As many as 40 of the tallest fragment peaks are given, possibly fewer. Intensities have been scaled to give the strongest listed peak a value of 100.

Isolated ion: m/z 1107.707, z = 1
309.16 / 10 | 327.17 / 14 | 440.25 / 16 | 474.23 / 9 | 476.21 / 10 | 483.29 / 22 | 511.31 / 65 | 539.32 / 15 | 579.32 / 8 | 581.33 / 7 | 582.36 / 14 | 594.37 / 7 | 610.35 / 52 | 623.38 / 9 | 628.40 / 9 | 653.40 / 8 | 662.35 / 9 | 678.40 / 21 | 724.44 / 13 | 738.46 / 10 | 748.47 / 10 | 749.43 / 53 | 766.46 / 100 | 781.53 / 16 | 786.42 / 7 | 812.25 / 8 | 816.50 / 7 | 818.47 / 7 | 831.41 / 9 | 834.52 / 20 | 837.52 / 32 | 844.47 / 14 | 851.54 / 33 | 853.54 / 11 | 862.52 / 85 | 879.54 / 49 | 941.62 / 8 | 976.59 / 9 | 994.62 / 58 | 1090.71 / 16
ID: APASALVRIPL
Posterior probability: 0.99
Other candidates: none
Modifications: none
Formula: C51H90N14O13
Theoretical neutral mass: 1106.6812 Da
Cleavages seen: 5 of 10
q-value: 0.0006
Protein: Cathepsin D (CTSD, P07339)
Location: 16-26
Protein's organism: Homo sapiens
Stretches of unproven order: A1-S4, A5-V7
Interpreted peaks: 327.17 b4, 440.25 internal-PASAL, 539.32 internal-PASALV, 582.36 a7, 610.35 b7, 738.46 a8, 749.43 b8-NH3, 766.46 b8, 781.53 y7, 851.54 y8-NH3, 862.52 b9-NH3, 879.54 b9, 976.59 b10

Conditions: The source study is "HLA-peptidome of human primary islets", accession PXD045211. In terms of species, the sample is from Homo sapiens. Recorded for this sample: material: pancreatic islets; clinical group: non-diabetic donor; treatment: none (untreated); extract: HLA class I-bound peptides (W6/32 immunoprecipitation). No enzymatic digestion preceded the measurement of these peptides. Spectra were acquired on timsTOF SCP.